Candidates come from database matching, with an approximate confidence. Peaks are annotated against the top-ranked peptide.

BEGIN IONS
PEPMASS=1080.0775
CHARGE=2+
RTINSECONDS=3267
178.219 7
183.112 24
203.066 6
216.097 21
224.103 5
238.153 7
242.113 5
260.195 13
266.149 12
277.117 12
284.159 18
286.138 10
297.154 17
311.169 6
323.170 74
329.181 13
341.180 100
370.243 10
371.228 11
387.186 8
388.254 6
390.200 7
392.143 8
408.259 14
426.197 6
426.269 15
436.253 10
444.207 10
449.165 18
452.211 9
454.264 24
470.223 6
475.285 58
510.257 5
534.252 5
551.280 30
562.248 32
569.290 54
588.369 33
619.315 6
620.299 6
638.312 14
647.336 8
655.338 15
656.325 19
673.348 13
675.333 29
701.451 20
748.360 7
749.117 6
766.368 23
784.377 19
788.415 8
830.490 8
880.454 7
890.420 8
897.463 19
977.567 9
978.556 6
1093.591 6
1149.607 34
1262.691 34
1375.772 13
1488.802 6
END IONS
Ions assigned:
- y2, 260.195
- y3, 388.254
- y4, 475.285
- y5, 588.369
- y6, 701.451
- y7, 830.490
- y8, 977.567
- y10, 1149.607
- y11, 1262.691
- y12, 1375.772
- b2, 183.112
- b3, 284.159
- b4, 341.180
- b5, 454.264
- b6, 569.290
- b7, 656.325
- b8, 784.377
- b9, 897.463
- y3-H2O, 370.243
- y3-NH3, 371.228
- b3-H2O, 266.149
- b4-H2O, 323.170
- b5-H2O, 436.253
- b6-H2O, 551.280
- b7-H2O, 638.312
- b8-H2O, 766.368
- a5, 426.269
- int(DS), 203.066
- int(SQ), 216.097
- int(FE), 277.117
- int(GLD), 286.138
- int(SQI-H2O), 311.169
- int(SQI), 329.181
- int(TGLD), 387.186
- int(FEI), 390.200
- int(DFE), 392.143
- int(LDSQ), 444.207
- int(GDFE), 449.165
Proposed peptide: (+26.02)-VGTGLDSQILGDFEIISQIK (prob. 90%)
Share of listed intensity explained: 77%

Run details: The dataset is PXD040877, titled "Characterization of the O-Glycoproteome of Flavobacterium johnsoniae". Biological source: Flavobacterium johnsoniae UW101. Conditions of this sample: strain: UW101; material: soluble fraction; extract: SDS-PAGE gel bands, trypsin digest. Proteolysis was carried out with trypsin. The instrument used was Orbitrap Fusion Lumos.